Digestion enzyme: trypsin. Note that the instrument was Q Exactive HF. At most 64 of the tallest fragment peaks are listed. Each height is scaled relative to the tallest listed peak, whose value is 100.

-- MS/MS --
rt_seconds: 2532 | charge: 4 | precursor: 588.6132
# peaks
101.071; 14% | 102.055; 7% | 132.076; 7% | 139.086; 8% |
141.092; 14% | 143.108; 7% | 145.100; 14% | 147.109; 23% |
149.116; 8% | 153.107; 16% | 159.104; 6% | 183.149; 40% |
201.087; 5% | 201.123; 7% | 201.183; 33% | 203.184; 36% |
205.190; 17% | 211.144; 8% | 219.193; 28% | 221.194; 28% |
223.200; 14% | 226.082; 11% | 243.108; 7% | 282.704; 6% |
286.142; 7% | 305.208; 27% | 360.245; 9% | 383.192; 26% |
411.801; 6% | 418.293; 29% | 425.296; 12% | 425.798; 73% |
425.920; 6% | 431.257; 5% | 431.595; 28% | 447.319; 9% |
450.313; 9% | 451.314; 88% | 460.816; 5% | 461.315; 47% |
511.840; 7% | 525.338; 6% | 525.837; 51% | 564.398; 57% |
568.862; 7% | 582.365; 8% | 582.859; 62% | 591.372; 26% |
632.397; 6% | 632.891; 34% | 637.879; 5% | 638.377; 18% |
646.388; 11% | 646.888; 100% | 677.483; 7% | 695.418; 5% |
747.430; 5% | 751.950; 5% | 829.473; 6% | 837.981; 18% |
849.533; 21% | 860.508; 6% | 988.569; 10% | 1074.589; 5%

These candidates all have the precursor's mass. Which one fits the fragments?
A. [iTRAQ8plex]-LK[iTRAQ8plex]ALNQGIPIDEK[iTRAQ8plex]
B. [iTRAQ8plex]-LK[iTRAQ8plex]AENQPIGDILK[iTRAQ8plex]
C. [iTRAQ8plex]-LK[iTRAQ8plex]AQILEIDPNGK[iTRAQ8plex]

Candidate B: [iTRAQ8plex]-LK[iTRAQ8plex]AENQPIGDILK[iTRAQ8plex]. b and y ions matched in the spectrum: 4 for A, 14 for B and 4 for C.

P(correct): 0.99
Matched peaks: 101.071 = Q immonium | 102.055 = E immonium | 183.149 = internal PI-CO | 201.087 = internal AE | 211.144 = internal PI | 243.108 = internal NQ | 282.704 = y2(2+) | 305.208 = cleaved tag | 383.192 = internal PIGD | 418.293 = b1 | 425.798 = b2(2+) | 451.314 = y1 | 461.315 = b3(2+) | 525.837 = b4(2+) | 564.398 = y2 | 582.859 = b5(2+) | 637.879 = b6-H2O(2+) | 638.377 = b6-NH3(2+) | 646.888 = b6(2+) | 677.483 = y3 | 695.418 = b7(2+) | 747.430 = internal K[iTRAQ8plex]AEN | 751.950 = b8(2+) | 829.473 = b10-NH3(2+) | 837.981 = b10(2+) | 849.533 = y5